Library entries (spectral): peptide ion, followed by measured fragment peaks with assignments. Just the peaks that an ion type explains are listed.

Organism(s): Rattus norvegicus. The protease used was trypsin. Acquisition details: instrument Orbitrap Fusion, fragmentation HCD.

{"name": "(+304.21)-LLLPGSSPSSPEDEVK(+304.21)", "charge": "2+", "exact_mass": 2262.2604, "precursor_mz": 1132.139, "masses": [531.3823,644.4662,418.2984,451.3197,1020.5526,390.3035,305.2143,679.4307,1619.8082,1291.6697,616.4713,550.3882,503.3873,794.4578,810.4081,227.1026,1107.5850,972.6043,885.5726,1378.7030], "heights": [1.00,0.75,0.71,0.36,0.24,0.20,0.19,0.17,0.15,0.13,0.12,0.11,0.08,0.07,0.05,0.05,0.04,0.04,0.03,0.03], "ion": ["b_2","b_3","b_1","y_1","y_6","a_1","tag ion","y_3","y_13","y_9","a_3","y_2","a_2","y_4","y_13^2+","PE internal","y_7","b_7","b_6","y_10"]}
Probability: 99%

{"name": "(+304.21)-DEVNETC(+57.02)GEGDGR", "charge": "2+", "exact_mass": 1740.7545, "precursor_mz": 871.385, "masses": [232.1402,420.2410,1322.5267,404.1885,549.2833,851.3300,891.4369,648.3514,1193.4830,762.3943,175.1188,590.2521,215.1137,1094.4147,862.8730,1510.6217,862.3776,158.0922,521.2886,620.3571,750.2828,992.4843,387.1620,980.3720,305.2144,573.2261], "heights": [1.00,0.22,0.22,0.18,0.18,0.16,0.12,0.10,0.10,0.09,0.09,0.08,0.08,0.07,0.07,0.06,0.06,0.06,0.05,0.05,0.04,0.04,0.04,0.04,0.03,0.03], "ion": ["y_2","b_1","y_12","y_4","b_2","y_8","b_5","b_3","y_11","b_4","y_1","y_6","y_2-NH3","y_10","precursor-NH3^2+","b_11","precursor-H2O^2+","y_1-NH3","a_2","a_3","y_7","b_6","y_4-NH3","y_9","tag ion","y_6-NH3"]}
Probability: 99%

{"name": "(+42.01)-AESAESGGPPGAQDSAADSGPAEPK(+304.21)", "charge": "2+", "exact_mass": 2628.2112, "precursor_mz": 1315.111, "masses": [548.3721,383.1559,566.2561,312.1188,451.3196,845.5039,659.4037,902.5253,989.5571,323.1711,451.2296,677.4146,949.9729,252.1341,305.2143,330.1294,401.1663,941.4683,1104.5817,354.1766,469.2034,530.2089,243.0975,288.1187], "heights": [1.00,0.14,0.13,0.12,0.10,0.10,0.09,0.09,0.07,0.07,0.06,0.06,0.05,0.05,0.05,0.05,0.05,0.04,0.04,0.04,0.04,0.04,0.03,0.03], "ion": ["y_2","b_4-H2O","PPGAQD internal","b_3-H2O","y_1","y_5","y_3-H2O","y_6","y_7","PPGA internal","PPGAQ internal","y_3","y_17^2+","GPP internal","tag ion","b_3","b_4","y_17-NH3^2+","y_8","PGAQ internal","PGAQD internal","b_5","b_2","ESA internal"]}
Probability: 99%

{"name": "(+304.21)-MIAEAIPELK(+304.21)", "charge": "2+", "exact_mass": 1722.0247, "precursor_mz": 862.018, "masses": [790.4988,820.4552,436.2546,749.4182,933.5394,549.3386,451.3196,620.3757,564.4037,305.2142,408.2597,903.5833,521.3436,721.4232,905.5444,227.1024,792.4609,974.6195,340.1859,272.1237,693.4457,1174.6985,385.2081,772.4869,314.1710,201.0868], "heights": [1.00,0.77,0.58,0.44,0.37,0.30,0.28,0.20,0.18,0.17,0.15,0.07,0.07,0.06,0.06,0.05,0.05,0.04,0.04,0.03,0.03,0.03,0.03,0.03,0.02,0.02], "ion": ["y_4","b_5","b_1","b_4","b_6","b_2","y_1","b_3","y_2","tag ion","a_1","y_5","a_2","a_4","a_6","PE internal","a_5","y_6","IPE internal","AEA internal","y_3","y_8","IAEA internal","y_4-H2O","IAE internal","AE internal"]}
Probability: 99%